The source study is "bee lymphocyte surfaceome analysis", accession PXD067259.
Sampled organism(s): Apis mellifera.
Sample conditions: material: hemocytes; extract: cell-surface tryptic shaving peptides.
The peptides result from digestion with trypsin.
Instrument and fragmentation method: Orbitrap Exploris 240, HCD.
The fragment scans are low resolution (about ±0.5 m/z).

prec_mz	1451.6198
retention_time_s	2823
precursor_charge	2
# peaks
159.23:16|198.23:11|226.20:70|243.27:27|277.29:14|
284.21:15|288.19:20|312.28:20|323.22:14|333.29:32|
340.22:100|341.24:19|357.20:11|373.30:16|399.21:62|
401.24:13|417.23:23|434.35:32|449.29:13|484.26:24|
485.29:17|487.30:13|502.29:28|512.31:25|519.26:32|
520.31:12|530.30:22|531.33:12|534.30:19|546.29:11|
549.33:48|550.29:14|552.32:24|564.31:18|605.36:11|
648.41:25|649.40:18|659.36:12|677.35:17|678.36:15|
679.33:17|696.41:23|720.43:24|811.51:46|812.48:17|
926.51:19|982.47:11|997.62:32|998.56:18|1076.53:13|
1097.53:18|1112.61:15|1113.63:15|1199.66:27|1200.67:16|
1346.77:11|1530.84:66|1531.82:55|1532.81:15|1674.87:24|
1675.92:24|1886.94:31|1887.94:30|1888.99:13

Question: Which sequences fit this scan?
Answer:
1) EGDDLFPQNPDGSPSFSDADYVDTWK (99%)

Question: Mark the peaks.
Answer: b3-H2O (284.21), y2 (333.29), b4-H2O (399.21), b4 (417.23), y3 (434.35), a5 (502.29), b5-H2O (512.31), b5 (530.30), y4 (549.33), y4+i (550.29), y5 (648.41), b6-H2O (659.36), b6 (677.35), y6 (811.51), y6+i (812.48), y7 (926.51), y8 (997.62), y9 (1112.61), b10 (1113.63), y10 (1199.66), y11 (1346.77), y13 (1530.84), y13+i (1531.82), y15 (1674.87), y15+i (1675.92), y17 (1886.94), y17+i (1887.94)